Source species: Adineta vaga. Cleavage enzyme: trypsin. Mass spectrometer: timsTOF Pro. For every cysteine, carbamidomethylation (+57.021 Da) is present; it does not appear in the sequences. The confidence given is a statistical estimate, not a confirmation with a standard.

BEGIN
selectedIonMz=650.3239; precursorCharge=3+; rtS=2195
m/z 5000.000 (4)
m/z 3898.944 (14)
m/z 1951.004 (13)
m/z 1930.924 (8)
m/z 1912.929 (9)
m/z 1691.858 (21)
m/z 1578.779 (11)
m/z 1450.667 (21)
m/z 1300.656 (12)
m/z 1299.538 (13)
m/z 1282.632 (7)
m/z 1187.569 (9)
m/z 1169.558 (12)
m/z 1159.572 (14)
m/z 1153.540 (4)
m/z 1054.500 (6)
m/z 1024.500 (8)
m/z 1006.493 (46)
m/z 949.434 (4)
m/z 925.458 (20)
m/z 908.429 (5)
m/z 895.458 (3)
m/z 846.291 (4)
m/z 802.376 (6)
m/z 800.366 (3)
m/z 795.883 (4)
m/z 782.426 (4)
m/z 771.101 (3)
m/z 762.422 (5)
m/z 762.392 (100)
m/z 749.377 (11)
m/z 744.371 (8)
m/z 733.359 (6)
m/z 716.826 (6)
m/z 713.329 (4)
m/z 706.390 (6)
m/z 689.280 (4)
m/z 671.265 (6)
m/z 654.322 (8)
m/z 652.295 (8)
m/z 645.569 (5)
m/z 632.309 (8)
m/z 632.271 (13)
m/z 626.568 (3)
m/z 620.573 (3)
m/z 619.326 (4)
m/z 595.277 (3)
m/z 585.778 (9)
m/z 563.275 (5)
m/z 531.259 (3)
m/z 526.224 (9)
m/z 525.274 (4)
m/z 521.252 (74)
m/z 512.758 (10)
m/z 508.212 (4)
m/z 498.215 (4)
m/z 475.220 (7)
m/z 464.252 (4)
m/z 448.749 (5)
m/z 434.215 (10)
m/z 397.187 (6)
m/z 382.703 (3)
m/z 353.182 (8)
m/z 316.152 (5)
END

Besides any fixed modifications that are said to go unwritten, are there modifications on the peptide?
No modification to report.

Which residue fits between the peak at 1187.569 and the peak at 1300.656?
The gap amounts to 113.087; the matching residue is leucine or isoleucine (L/I) at residue mass 113.084.

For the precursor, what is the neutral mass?
1947.950 Da, obtained as 3 × (m/z − 1.00728).

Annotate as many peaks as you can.
434.215 [y3] | 521.252 [y4] | 762.392 [y6] | 925.458 [y7] | 1054.500 [y8] | 1450.667 [y12] | 1578.779 [y13] | 1691.858 [y14] | 895.458 [b8] | 1024.500 [b9] | 512.758 [b9^2] | 1187.569 [b10] | 1300.656 [b11] | 632.271 [y5-17] | 316.152 [y5-18^2] | 744.371 [y6-18] | 908.429 [y7-17] | 716.826 [y12-18^2] | 353.182 [b3-18] | 706.390 [b6-18] | 382.703 [b7-17^2] | 1006.493 [b9-18] | 1169.558 [b10-18] | 585.778 [b10-17^2] | 1282.632 [b11-18] | 749.377 [b13-18^2] | 1159.572 [a10] | 526.224 [internal PQGNE]

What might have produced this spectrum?
EQLKPQGNEYLQSVCR
Certainty: very high
Other candidates: -

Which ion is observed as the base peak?
That's y6 at m/z 762.392, in other words the last 6 residues (LQSVCR), charge 1+.

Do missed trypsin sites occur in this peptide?
No, none.

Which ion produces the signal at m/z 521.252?
The ion y4 gives the peak at m/z 521.252; it corresponds to the last 4 residues (SVCR), charge 1+.